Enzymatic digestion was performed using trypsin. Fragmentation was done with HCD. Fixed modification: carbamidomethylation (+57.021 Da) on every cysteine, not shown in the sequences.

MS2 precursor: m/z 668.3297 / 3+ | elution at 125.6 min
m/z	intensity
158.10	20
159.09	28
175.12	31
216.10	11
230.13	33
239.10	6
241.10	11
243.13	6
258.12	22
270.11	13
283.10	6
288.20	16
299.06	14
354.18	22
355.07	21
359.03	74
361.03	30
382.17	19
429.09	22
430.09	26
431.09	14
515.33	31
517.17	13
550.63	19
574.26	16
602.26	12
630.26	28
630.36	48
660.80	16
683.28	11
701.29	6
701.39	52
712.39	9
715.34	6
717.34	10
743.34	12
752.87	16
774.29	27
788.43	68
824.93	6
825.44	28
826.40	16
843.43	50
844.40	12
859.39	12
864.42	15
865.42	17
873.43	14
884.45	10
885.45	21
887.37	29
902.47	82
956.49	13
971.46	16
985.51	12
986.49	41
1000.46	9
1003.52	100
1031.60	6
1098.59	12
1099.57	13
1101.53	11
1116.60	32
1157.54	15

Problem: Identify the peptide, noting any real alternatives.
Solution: WAPDGSCILTNSADNILR [very high, 99%]

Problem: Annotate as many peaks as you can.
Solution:
- 1003.52: y9
- 902.47: y8
- 788.43: y7
- 701.39: y6
- 630.36: y5
- 986.49: y9-NH3
- 230.13: a2
- 1116.60: y10
- 515.33: y4
- 175.12: y1
- 887.37: b8
- 630.26: internal-PDGSCI
- 159.09: immonium W
- 774.29: b7
- 258.12: b2
- 885.45: y8-NH3
- 288.20: y2
- 864.42: y16-H2O(2+)
- 873.43: y16(2+)
- 1099.57: y10-NH3
- 517.17: internal-PDGSC
- 270.11: internal-PDG
- 985.51: y9-H2O
- 1098.59: y10-H2O
- 216.10: internal-TN
- 884.45: y8-H2O
- 1000.46: b9

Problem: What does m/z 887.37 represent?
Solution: That peak, m/z 887.37, is b8: the first 8 residues (WAPDGSCI), charge 1+.

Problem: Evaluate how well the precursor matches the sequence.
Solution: The calculated m/z is 668.3266, so the error is +4.7 ppm.

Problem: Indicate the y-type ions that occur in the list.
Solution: y1, y2, y4, y5, y6, y7, y8, y9, y10 and y16.